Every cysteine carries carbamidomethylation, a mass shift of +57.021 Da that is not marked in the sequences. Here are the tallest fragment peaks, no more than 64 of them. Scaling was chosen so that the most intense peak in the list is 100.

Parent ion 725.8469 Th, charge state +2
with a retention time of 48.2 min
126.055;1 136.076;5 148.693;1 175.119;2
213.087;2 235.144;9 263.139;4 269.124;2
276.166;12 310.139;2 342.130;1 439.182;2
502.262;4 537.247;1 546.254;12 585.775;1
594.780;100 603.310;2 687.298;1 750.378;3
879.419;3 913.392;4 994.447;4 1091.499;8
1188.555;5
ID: YVPPDEFTPETR [very strong, 99%]
Precursor mass error: +1.1 ppm
Share of listed intensity explained: 96%
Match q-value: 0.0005
Precursor neutral mass: 1449.679 Da
Residues the ladder does not order: Y1-V2, P9-E10
Labelled peaks: 136.076 = immonium Y, 175.119 = y_1+, 213.087 = PD internal, 235.144 = a_2+, 263.139 = b_2+, 276.166 = y_2+, 310.139 = PPD internal, 342.130 = PDE internal, 439.182 = PPDE internal, 502.262 = y_4+, 537.247 = y_9-H2O++, 546.254 = y_9++, 585.775 = y_10-H2O++, 594.780 = y_10++, 603.310 = y_5+, 687.298 = PPDEFT internal, 750.378 = y_6+, 879.419 = y_7+, 994.447 = y_8+, 1091.499 = y_9+, 1188.555 = y_10+

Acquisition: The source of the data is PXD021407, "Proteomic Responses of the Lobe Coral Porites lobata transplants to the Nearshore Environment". The sample derives from Porites lobata. Recorded for this sample: material: coral fragment; extract: host S9 post-mitochondrial protein fraction, tryptic digest. Digestion protease: trypsin. How were the spectra acquired? On Q Exactive, using HCD.